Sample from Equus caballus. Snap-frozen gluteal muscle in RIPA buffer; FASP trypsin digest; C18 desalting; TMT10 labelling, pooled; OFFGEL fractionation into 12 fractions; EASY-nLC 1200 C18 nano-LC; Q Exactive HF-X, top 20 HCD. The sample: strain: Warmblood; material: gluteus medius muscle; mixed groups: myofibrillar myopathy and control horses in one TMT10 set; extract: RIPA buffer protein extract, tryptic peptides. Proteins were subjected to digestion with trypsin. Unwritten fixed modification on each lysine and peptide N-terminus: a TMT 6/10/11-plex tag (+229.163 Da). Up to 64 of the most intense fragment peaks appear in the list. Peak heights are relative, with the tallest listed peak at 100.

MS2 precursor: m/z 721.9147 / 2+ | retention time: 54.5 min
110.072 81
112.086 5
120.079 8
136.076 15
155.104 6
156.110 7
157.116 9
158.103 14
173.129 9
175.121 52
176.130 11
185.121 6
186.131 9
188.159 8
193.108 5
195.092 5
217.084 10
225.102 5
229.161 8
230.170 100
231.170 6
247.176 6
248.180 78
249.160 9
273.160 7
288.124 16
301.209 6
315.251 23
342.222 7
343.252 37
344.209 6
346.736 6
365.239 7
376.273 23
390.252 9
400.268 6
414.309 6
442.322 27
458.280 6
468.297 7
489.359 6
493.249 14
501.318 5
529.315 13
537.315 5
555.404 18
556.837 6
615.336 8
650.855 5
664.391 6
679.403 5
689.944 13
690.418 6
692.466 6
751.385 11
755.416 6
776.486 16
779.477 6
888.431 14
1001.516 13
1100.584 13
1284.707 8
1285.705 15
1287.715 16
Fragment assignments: y1 +R at 175.121, y8 at 888.431, y9 +I at 1001.516, y10 +V at 1100.584, b1 +L at 343.252, b2 +V at 442.322, b3 +I at 555.404, b4 +H at 692.466, b5^2 +S at 390.252, b7^2 +VG at 468.297, H immonium at 110.072, R-NH3 immonium at 112.086, F immonium at 120.079, tag ion at 230.170
Interpretation: LVIHSVGFADR (99%)
Mods: only the fixed ones | Chemical formula: C63[13C]4H108N17[15N]O17 | Monoisotopic mass: 1441.8244 Da | Share of listed intensity explained: 43% | Backbone bonds with an ion: 7 of 10 | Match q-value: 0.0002 | Organism: Equus caballus | Observed mass: 1441.815 Da | Stretches of unproven order: V6-G7, F8-D10